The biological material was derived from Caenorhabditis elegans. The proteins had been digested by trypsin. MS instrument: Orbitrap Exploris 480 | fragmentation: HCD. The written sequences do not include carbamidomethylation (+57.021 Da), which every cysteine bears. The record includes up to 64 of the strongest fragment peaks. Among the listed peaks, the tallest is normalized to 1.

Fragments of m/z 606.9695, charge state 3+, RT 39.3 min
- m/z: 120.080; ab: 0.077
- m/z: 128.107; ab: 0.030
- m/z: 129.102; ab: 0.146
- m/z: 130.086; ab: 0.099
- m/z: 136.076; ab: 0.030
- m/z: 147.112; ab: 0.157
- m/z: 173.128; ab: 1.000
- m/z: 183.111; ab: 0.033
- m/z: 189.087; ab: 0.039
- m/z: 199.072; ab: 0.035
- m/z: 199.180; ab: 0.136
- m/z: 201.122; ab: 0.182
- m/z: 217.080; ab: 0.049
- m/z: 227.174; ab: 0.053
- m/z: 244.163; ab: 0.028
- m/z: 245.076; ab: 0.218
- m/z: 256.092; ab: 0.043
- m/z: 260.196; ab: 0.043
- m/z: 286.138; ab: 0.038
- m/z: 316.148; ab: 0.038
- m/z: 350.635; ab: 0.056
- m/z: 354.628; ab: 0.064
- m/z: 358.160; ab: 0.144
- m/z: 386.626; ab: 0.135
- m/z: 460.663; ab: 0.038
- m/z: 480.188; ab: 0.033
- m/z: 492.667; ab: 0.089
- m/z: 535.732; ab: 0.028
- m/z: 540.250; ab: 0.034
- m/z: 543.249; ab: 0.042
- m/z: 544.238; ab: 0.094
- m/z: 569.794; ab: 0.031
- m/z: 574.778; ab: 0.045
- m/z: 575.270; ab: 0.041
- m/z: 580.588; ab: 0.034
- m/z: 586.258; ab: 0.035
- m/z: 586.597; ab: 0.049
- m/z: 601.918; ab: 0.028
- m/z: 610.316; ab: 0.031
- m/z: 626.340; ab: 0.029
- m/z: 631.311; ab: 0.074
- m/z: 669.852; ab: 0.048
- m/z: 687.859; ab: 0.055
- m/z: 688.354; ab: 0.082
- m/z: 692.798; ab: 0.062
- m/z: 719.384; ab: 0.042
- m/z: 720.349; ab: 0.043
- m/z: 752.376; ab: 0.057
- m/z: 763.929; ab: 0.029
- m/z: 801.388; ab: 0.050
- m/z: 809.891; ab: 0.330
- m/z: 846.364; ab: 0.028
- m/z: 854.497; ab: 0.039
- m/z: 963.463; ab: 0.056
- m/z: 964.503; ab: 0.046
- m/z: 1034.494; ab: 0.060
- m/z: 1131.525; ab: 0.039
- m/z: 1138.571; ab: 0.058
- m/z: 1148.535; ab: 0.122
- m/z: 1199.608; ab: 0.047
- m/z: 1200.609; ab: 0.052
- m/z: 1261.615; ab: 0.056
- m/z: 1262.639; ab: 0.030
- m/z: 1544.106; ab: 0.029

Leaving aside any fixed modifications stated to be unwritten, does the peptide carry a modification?
None to report.

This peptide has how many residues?
The peptide has 16 residues.

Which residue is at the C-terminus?
Lysine, symbol K.

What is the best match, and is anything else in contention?
SIDELLNADKEDESLK - secure, 99%

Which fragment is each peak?
* 129.10 = y_1-H2O
* 130.09 = y_1-NH3
* 147.11 = y_1
* 173.13 = a_2
* 183.11 = b_2-H2O
* 189.09 = int. ES-CO
* 199.07 = int. ES-H2O
* 199.18 = int. LL-CO
* 201.12 = b_2
* 217.08 = int. ES
* 227.17 = int. LL
* 245.08 = int. DE
* 260.20 = y_2
* 316.15 = b_3
* 358.16 = int. IDE
* 574.78 = y_10++
* 631.31 = y_11++
* 687.86 = y_12++
* 688.35 = y_12++ M+1
* 752.38 = y_13++
* 801.39 = y_14-NH3++
* 809.89 = y_14++
* 963.46 = y_8
* 1034.49 = y_9
* 1131.53 = y_10-NH3
* 1148.54 = y_10
* 1261.62 = y_11

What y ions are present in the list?
y1, y2, y8, y9, y10, y11, y12, y13 and y14.